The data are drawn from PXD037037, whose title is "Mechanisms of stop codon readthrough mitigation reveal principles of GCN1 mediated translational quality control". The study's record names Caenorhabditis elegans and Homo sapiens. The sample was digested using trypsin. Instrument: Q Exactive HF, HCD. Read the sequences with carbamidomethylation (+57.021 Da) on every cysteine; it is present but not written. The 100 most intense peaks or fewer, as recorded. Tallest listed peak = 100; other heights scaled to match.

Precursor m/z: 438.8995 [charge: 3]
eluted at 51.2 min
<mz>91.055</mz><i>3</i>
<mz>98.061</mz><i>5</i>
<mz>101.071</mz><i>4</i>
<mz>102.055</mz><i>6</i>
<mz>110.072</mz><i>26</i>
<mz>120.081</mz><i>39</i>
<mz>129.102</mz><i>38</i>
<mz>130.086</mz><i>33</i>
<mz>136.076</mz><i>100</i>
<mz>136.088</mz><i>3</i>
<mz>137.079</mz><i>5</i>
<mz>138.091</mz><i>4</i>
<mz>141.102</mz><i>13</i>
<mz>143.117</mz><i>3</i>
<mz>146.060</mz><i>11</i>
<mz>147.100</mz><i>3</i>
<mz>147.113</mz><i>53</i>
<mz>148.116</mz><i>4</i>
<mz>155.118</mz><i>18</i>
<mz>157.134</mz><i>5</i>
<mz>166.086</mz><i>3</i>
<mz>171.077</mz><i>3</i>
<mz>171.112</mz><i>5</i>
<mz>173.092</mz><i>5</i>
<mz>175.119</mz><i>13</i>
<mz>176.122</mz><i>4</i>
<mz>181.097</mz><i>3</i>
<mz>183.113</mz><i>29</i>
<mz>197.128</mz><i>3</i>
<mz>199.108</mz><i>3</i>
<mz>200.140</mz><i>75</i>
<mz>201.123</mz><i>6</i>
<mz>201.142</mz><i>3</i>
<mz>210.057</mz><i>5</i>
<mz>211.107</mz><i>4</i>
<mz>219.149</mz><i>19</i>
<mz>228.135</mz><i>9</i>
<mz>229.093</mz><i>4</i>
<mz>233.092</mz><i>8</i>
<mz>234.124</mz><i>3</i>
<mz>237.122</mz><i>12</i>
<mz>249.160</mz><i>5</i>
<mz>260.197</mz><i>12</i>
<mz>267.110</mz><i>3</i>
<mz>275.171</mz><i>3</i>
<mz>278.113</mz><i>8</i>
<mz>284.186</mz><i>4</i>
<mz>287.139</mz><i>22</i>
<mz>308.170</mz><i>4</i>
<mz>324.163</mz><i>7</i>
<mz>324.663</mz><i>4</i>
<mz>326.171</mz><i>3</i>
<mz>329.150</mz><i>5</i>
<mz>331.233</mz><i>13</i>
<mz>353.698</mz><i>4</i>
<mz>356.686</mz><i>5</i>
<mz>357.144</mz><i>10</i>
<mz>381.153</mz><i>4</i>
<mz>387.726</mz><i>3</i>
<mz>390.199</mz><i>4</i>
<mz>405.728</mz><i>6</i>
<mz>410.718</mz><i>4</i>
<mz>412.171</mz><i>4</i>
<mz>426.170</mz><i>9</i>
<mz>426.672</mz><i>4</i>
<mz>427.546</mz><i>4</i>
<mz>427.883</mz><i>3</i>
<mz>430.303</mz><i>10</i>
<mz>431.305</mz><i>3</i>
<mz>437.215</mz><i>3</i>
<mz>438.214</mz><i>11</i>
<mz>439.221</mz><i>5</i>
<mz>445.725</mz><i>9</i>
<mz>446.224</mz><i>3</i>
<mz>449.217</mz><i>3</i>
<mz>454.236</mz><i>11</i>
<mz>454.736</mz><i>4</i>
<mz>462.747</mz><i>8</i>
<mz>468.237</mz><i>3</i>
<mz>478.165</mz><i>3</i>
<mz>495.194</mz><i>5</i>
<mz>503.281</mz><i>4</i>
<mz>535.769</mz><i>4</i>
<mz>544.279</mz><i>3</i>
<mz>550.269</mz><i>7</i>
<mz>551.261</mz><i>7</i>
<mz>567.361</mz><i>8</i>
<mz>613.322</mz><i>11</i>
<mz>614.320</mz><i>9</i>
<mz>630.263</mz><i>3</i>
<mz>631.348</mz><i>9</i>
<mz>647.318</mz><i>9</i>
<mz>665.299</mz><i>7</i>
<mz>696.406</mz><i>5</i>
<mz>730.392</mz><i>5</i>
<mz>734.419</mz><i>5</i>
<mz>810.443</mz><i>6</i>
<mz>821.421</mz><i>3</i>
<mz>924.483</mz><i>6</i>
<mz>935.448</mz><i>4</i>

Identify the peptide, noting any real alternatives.
NLYNNEHVAIK (prob. 99%)

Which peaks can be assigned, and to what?
* 102.055 = imm. E
* 110.072 = imm. H
* 129.102 = y1-H2O
* 130.086 = y1-NH3
* 136.076 = imm. Y
* 137.079 = imm. Y M+1
* 143.117 = VA-CO internal
* 147.113 = y1
* 148.116 = y1 M+1
* 171.112 = VA internal
* 200.140 = a2
* 201.142 = a2 M+1
* 211.107 = b2-NH3
* 228.135 = b2
* 229.093 = NN internal
* 260.197 = y2
* 267.110 = EH internal
* 278.113 = YN internal
* 284.186 = y5++
* 308.170 = HVA internal
* 331.233 = y3
* 381.153 = NEH internal
* 405.728 = y7++
* 430.303 = y4
* 431.305 = y4 M+1
* 437.215 = EHVA internal
* 454.236 = y8-NH3++
* 454.736 = y8-NH3++ M+1
* 462.747 = y8++
* 495.194 = NNEH internal
* 535.769 = y9-NH3++
* 544.279 = y9++
* 567.361 = y5
* 696.406 = y6
* 810.443 = y7
* 924.483 = y8

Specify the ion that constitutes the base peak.
Assignment for m/z 136.076: imm. Y, i.e. the immonium ion of tyrosine.

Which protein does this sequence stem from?
Casein kinase I gamma (csnk-1, Q8WQ99, Caenorhabditis elegans), residues 47 to 57.